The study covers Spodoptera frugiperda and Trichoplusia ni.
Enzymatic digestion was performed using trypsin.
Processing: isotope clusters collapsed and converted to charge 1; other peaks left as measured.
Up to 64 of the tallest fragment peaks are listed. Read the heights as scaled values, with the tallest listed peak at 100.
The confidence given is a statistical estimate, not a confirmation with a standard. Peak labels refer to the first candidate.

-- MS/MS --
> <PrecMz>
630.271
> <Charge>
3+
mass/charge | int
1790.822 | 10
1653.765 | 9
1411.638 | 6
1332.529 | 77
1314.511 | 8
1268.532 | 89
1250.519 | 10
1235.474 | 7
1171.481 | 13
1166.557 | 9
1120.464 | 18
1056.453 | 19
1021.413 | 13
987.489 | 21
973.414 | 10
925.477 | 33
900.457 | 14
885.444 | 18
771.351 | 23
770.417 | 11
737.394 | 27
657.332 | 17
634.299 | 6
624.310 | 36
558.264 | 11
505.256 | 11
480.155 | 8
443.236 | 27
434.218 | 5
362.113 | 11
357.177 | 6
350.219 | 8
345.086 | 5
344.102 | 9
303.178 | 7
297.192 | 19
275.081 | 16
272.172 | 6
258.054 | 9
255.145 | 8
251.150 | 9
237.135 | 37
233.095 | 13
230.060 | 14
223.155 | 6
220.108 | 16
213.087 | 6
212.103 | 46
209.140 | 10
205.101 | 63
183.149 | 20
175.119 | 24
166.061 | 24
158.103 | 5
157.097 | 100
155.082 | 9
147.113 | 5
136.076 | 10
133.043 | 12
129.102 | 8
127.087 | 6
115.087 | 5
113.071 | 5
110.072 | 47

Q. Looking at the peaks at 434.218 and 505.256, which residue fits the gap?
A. They sit 71.038 apart, and that matches alanine (A) (residue mass 71.037).

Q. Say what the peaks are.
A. y(1) at 175.119; y(2) at 303.178; y(3) at 434.218; y(4) at 505.256; y(5) at 634.299; y(6) at 771.351; y(8) at 973.414; y(10) at 1235.474; y(11) at 1332.529; b(2) at 233.095; y(9)-CH4SO at 1056.453; y(10)-CH4SO at 1171.481; y(11)-CH4SO at 1268.532; y(11)-H2O at 1314.511; a(2) at 205.101; GGP internal at 212.103; immonium H at 110.072

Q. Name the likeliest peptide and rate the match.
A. TMGGPLPDM[Oxidation]SDHEAMQR, 0.99